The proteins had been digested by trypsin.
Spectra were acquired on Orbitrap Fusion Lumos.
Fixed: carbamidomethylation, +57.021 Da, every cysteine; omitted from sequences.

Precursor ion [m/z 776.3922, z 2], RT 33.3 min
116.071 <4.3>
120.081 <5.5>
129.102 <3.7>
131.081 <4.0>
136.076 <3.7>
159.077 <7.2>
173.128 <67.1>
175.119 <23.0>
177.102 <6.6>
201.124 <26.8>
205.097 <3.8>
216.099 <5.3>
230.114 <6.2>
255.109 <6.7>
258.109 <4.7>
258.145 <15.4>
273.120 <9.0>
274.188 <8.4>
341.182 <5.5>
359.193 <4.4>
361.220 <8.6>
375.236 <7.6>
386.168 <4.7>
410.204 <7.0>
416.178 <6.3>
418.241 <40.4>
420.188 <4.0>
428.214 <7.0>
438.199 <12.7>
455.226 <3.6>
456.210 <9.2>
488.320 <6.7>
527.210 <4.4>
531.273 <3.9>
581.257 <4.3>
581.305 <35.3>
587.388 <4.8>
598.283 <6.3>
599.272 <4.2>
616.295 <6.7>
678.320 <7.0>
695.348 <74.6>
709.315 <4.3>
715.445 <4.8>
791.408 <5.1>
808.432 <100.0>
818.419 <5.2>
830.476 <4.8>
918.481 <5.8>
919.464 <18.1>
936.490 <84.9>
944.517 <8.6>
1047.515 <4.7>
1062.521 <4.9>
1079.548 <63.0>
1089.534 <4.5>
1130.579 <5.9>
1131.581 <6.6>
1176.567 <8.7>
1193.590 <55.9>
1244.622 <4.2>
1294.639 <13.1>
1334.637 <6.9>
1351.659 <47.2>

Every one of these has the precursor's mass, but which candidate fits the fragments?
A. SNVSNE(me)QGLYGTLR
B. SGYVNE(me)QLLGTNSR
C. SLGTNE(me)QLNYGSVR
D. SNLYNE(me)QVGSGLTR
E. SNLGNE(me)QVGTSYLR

C (SLGTNE(me)QLNYGSVR). Matching the b and y ions to the spectrum gives 1 for A, 2 for B, 16 for C, 1 for D and 1 for E.

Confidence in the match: 90%
Ions assigned:
* 175.119 = y1
* 274.188 = y2
* 361.220 = y3
* 418.241 = y4
* 581.305 = y5
* 695.348 = y6
* 808.432 = y7
* 936.490 = y8
* 1079.548 = y9
* 1193.590 = y10
* 1294.639 = y11
* 1351.659 = y12
* 201.124 = b2
* 258.145 = b3
* 359.193 = b4
* 616.295 = b6
* 678.320 = y6-NH3
* 791.408 = y7-NH3
* 918.481 = y8-H2O
* 919.464 = y8-NH3
* 1062.521 = y9-NH3
* 531.273 = y9-H2O²⁺
* 1176.567 = y10-NH3
* 1334.637 = y12-NH3
* 341.182 = b4-H2O
* 455.226 = b5-H2O
* 456.210 = b5-NH3
* 598.283 = b6-H2O
* 599.272 = b6-NH3
* 173.128 = a2
* 131.081 = internal-GT-CO
* 159.077 = internal-GT
* 216.099 = internal-TN
* 230.114 = internal-NE(me)-CO
* 255.109 = internal-GTN-H2O
* 258.109 = internal-NE(me)
* 273.120 = internal-GTN
* 386.168 = internal-NE(me)Q
* 416.178 = internal-GTNE(me)
* 136.076 = immonium Y